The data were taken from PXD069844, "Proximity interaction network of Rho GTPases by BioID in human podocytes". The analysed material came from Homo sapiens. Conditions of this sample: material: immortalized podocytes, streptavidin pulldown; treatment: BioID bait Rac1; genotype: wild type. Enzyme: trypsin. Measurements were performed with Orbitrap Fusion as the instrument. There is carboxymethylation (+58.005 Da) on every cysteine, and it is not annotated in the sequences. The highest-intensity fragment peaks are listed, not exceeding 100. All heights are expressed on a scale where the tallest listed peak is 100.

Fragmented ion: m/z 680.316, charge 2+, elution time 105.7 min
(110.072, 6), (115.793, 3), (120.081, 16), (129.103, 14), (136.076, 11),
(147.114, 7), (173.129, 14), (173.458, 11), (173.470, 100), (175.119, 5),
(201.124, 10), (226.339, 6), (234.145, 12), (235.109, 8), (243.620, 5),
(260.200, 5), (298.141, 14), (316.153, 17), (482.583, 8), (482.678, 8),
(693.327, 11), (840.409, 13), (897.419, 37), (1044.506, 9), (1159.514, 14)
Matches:
1) LSDFGFCAQVSK (confidence 0.99)
Calculated mass: 1358.6177 Da
Share of listed intensity explained: 45%
Bonds covered: 6 of 11
Measured neutral mass: 1358.617 Da
Ion assignments: 897.419 y(8), 316.153 b(3), 120.081 imm(F), 1159.514 y(10), 298.141 b(3)-H2O, 129.103 y(1)-H2O, 173.129 a(2), 234.145 y(2), 693.327 y(6), 201.124 b(2), 147.114 y(1)